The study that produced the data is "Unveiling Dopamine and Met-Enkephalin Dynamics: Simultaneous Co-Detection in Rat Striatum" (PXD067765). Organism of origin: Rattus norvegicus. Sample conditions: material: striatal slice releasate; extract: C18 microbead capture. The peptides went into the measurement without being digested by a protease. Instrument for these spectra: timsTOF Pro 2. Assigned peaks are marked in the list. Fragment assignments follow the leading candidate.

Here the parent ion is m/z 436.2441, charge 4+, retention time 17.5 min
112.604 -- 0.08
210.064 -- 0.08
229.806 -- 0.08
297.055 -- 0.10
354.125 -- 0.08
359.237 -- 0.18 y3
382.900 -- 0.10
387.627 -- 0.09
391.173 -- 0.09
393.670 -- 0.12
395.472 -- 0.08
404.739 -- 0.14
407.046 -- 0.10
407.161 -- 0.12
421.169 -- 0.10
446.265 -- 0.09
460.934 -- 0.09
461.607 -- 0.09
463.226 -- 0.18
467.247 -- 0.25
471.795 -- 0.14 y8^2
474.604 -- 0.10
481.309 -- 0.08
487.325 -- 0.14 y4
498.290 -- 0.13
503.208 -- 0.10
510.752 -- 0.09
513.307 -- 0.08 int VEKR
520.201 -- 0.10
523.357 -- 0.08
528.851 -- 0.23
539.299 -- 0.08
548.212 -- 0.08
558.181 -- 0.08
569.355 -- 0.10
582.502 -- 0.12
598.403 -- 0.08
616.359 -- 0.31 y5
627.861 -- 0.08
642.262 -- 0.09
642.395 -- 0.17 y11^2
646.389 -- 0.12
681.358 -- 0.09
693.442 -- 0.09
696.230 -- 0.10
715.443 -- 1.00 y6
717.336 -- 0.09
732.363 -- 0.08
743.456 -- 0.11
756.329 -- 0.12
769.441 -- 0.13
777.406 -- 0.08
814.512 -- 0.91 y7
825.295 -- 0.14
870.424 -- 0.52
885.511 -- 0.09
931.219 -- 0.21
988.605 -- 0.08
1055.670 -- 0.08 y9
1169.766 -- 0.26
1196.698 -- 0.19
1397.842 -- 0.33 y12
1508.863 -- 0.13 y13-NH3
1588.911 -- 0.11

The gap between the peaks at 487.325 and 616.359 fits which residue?
Spacing 129.034 -> glutamate (E), residue mass 129.043.

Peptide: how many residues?
Length: 15 residues.

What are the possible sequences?
SEQNDILKVVEKRIA (confidence 99%)

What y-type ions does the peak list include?
y3, y4, y5, y6, y7, y8, y9, y11 and y12.

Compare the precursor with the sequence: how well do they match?
Calculation gives m/z 436.2506, hence an error of -15.0 ppm.